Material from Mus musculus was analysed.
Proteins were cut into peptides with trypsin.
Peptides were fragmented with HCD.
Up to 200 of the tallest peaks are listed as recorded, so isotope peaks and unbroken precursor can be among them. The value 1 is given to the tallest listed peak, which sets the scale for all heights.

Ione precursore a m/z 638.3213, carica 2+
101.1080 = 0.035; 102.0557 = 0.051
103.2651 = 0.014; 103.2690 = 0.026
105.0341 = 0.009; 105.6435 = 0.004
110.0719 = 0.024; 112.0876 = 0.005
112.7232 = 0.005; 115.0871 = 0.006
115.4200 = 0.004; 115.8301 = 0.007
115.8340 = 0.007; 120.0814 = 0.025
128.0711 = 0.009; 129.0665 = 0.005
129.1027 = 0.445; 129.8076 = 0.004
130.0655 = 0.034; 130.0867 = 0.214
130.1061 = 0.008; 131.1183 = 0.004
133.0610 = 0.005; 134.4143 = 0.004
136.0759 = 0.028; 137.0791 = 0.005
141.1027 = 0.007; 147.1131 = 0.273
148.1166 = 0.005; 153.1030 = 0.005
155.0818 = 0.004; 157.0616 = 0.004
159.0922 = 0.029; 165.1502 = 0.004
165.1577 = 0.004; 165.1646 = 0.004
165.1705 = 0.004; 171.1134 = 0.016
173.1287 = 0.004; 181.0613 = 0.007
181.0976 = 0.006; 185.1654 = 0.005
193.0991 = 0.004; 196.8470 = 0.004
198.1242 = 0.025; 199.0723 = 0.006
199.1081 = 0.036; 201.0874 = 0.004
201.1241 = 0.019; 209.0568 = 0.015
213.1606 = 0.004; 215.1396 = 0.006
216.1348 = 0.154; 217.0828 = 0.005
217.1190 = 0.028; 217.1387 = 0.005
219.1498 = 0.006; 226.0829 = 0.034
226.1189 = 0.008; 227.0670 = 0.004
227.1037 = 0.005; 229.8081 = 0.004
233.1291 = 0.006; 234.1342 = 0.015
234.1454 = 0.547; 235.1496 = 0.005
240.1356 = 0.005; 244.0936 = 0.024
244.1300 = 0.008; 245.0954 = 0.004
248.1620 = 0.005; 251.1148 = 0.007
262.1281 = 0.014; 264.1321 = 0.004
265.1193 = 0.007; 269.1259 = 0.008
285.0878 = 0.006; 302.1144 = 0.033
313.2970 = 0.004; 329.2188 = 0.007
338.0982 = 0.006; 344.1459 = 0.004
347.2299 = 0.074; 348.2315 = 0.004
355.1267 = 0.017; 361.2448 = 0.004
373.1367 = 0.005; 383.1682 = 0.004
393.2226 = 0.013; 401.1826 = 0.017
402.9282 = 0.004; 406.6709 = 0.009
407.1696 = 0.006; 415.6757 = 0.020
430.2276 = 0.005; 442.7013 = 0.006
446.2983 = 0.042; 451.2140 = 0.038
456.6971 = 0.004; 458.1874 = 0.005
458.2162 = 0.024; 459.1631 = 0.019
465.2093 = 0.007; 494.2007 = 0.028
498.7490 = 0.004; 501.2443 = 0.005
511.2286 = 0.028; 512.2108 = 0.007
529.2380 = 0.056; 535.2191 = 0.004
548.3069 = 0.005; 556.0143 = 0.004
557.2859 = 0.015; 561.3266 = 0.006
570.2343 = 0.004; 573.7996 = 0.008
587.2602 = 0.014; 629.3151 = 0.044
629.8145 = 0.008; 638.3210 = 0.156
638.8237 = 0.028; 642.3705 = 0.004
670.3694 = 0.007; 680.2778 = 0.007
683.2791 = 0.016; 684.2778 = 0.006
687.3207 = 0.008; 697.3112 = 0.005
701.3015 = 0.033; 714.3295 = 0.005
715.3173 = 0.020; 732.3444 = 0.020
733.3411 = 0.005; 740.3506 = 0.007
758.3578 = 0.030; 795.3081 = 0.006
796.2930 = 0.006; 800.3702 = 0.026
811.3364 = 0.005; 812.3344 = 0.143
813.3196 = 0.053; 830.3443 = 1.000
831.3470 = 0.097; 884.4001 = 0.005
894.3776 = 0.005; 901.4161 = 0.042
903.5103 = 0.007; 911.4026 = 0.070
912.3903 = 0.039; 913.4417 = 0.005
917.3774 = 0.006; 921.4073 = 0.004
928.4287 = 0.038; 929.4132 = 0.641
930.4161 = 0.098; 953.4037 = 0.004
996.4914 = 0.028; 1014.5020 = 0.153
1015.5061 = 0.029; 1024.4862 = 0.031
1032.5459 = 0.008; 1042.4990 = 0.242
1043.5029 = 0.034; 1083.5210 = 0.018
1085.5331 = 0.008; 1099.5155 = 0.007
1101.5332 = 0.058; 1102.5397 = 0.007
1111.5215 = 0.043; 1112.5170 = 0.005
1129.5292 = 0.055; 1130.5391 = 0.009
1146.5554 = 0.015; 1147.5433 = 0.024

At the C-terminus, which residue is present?
That is lysine (K).

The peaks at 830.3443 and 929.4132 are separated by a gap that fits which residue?
The two peaks differ by 99.0689; this matches valine (V), residue mass 99.0684.

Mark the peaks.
[(147.11, "y1"), (234.15, "y2"), (347.23, "y3"), (446.30, "y4"), (561.33, "y5"), (903.51, "y7"), (1032.55, "y8"), (573.80, "y9++"), (244.09, "b2"), (373.14, "b3"), (529.24, "b4"), (715.32, "b5"), (830.34, "b6"), (415.68, "b6++"), (929.41, "b7"), (465.21, "b7++"), (1042.50, "b8"), (1129.53, "b9"), (129.10, "y1-H2O"), (130.09, "y1-NH3"), (216.13, "y2-H2O"), (217.12, "y2-NH3"), (329.22, "y3-H2O"), (226.08, "b2-H2O"), (227.07, "b2-NH3"), (355.13, "b3-H2O"), (511.23, "b4-H2O"), (512.21, "b4-NH3"), (697.31, "b5-H2O"), (812.33, "b6-H2O"), (813.32, "b6-NH3"), (406.67, "b6-H2O++"), (911.40, "b7-H2O"), (912.39, "b7-NH3"), (456.70, "b7-NH3++"), (1024.49, "b8-H2O"), (1111.52, "b9-H2O"), (102.06, "a1"), (501.24, "a4"), (687.32, "a5"), (901.42, "a7"), (1014.50, "a8"), (1101.53, "a9"), (629.32, "p-H2O++"), (638.32, "p++"), (173.13, "internal-IS-CO"), (185.17, "internal-VI-CO"), (201.12, "internal-IS"), (213.16, "internal-VI"), (302.11, "internal-WD"), (401.18, "internal-WDV"), (458.22, "internal-RWD"), (557.29, "internal-RWDV"), (587.26, "internal-ERWD"), (101.11, "imm(K)"), (112.09, "imm(R-NH3)"), (159.09, "imm(W)"), (148.12, "y1 isotope"), (217.14, "y2-H2O isotope"), (235.15, "y2 isotope"), (245.10, "b2 isotope"), (348.23, "y3 isotope"), (407.17, "b6-H2O++ isotope"), (629.81, "p-H2O++ isotope"), (638.82, "p++ isotope"), (831.35, "b6 isotope"), (930.42, "b7 isotope"), (1015.51, "a8 isotope"), (1043.50, "b8 isotope"), (1102.54, "a9 isotope"), (1112.52, "b9-H2O isotope"), (1130.54, "b9 isotope")]

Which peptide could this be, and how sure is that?
ENERWDVISK (99%)